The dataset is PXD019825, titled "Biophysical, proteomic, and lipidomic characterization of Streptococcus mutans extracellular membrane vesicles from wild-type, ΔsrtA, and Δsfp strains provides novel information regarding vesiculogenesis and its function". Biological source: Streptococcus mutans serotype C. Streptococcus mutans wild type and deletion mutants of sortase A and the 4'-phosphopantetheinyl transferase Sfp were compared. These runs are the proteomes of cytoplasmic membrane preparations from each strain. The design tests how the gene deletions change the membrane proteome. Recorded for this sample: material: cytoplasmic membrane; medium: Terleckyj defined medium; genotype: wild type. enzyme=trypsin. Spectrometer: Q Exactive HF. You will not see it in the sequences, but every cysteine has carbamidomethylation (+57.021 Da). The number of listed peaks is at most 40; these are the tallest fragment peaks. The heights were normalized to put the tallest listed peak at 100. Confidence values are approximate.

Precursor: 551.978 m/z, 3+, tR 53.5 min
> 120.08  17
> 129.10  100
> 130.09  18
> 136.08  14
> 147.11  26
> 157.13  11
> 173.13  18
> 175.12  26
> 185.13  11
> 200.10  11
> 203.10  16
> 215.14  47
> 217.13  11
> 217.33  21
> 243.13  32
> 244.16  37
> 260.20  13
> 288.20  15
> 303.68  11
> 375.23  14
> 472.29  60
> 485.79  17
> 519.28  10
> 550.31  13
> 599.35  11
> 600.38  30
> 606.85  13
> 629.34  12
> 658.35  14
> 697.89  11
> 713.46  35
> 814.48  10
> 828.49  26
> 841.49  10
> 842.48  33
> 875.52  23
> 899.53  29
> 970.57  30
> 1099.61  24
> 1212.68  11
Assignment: LEQALEAADIKPSIR
Assignment confidence: high, 99%
Molecular formula: C72H124N20O24 | Calculated mass: 1652.9097 Da | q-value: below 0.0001 | Protein match: Ribosomal RNA small subunit methyltransferase A (rsmA, P59156)
Fragment ions:
> 120.08  17 unknown
> 129.10  100 unknown
> 130.09  18 unknown
> 136.08  14 unknown
> 147.11  26 unknown
> 157.13  11 AL-CO internal
> 173.13  18 unknown
> 175.12  26 y1
> 185.13  11 AL internal
> 200.10  11 QA internal
> 203.10  16 unknown
> 215.14  47 a2
> 217.13  11 unknown
> 217.33  21 unknown
> 243.13  32 b2
> 244.16  37 unknown
> 260.20  13 unknown
> 288.20  15 y2
> 303.68  11 unknown
> 375.23  14 y3
> 472.29  60 y4
> 485.79  17 y9^2
> 519.28  10 unknown
> 550.31  13 y10^2
> 599.35  11 unknown
> 600.38  30 y5
> 606.85  13 y11^2
> 629.34  12 unknown
> 658.35  14 unknown
> 697.89  11 unknown
> 713.46  35 y6
> 814.48  10 unknown
> 828.49  26 y7
> 841.49  10 unknown
> 842.48  33 unknown
> 875.52  23 unknown
> 899.53  29 y8
> 970.57  30 y9
> 1099.61  24 y10
> 1212.68  11 y11